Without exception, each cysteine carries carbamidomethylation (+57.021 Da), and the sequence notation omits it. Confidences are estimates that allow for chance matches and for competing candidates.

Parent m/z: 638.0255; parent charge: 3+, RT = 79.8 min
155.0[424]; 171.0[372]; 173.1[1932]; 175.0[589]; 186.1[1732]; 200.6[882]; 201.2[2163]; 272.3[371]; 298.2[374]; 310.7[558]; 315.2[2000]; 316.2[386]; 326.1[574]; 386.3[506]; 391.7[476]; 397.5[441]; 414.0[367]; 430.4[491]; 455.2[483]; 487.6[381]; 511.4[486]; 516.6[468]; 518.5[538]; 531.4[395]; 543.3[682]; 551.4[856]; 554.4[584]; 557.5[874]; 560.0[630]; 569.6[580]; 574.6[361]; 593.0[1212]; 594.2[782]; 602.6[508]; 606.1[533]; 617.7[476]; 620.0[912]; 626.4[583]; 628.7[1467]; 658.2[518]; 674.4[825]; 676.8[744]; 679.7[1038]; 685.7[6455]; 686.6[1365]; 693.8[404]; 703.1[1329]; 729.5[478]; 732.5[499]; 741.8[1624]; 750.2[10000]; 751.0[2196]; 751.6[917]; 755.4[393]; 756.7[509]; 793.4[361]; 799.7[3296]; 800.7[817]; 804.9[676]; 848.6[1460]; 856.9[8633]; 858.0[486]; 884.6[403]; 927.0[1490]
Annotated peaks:
175.0  y1
557.5  y10 2+
593.0  y11 2+
628.7  y12 2+
685.7  y13 2+
750.2  y14 2+
799.7  y15 2+
856.9  y16 2+
201.2  b2
315.2  b3
543.3  b5
298.2  b3-NH3
173.1  a2
Rank 1: AENVENAALVVVSTAIRR
P(correct): 99%
Close rivals: none
Modified residues: none | Calculated monoisotopic mass: 1911.0538 Da | Mass error: +0.5 ppm | Intensity explained: 53% | Bonds covered: 8 of 17 | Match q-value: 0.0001 | From protein: UDP-N-acetylmuramate--L-alanine ligase (murC, A9VWV4) | Protein's organism: Methylorubrum extorquens | Residues the ladder does not order: A1-E2, L9-R17

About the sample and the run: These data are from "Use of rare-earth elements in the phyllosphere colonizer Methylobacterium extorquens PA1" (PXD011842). Organism: Methylorubrum extorquens PA1. Conditions of this sample: strain: PA1; material: bacterial cells. The peptides come from proteins digested with trypsin. How were the spectra acquired? On Orbitrap Fusion, using HCD. Expect fragment mass errors of up to 0.5 m/z.